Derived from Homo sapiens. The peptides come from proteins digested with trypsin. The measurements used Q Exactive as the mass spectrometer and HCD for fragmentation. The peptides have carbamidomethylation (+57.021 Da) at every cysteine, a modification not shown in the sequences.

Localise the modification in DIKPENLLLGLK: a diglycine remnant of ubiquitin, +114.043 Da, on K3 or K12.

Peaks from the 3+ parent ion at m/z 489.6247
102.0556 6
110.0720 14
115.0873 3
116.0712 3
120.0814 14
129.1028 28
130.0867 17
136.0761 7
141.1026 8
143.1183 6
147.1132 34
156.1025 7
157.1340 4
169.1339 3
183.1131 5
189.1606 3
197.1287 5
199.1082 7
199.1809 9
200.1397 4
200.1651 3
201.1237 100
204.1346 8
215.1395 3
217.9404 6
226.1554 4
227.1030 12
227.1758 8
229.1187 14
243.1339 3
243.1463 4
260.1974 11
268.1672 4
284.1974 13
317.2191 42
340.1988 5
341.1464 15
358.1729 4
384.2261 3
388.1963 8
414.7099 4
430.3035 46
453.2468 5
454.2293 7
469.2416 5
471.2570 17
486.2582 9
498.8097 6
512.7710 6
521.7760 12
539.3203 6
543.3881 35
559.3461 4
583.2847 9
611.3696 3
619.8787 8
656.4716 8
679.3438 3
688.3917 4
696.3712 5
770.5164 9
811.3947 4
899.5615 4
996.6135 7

y3 at 317.2191, y4 at 430.3035 and y5 at 543.3881 can be explained by K3 but not by K12. Site: K3. Peptide: DIK(gg)PENLLLGLK.

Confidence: secure
Fragment annotation: 201.1237 [a2]; 430.3035 [y4]; 317.2191 [y3]; 543.3881 [y5]; 147.1132 [y1]; 129.1028 [y1-H2O]; 130.0867 [y1-NH3]; 471.2570 [b3]; 341.1464 [internal PEN]; 229.1187 [b2]; 284.1974 [internal LLG]; 227.1030 [internal PE]; 260.1974 [y2]; 199.1809 [internal LL-CO]; 583.2847 [internal K(gg)PEN]; 770.5164 [y7]; 656.4716 [y6]; 619.8787 [y10(2+)]; 227.1758 [internal LL]; 199.1082 [internal PE-CO]; 454.2293 [b3-NH3]; 996.6135 [y9]; 102.0556 [E immonium]; 498.8097 [y9(2+)]; 340.1988 [internal K(gg)P]; 453.2468 [b3-H2O]; 469.2416 [internal K(gg)PE]; 811.3947 [b6]; 899.5615 [y8]; 611.3696 [y10-NH3(2+)]; 679.3438 [b5-H2O]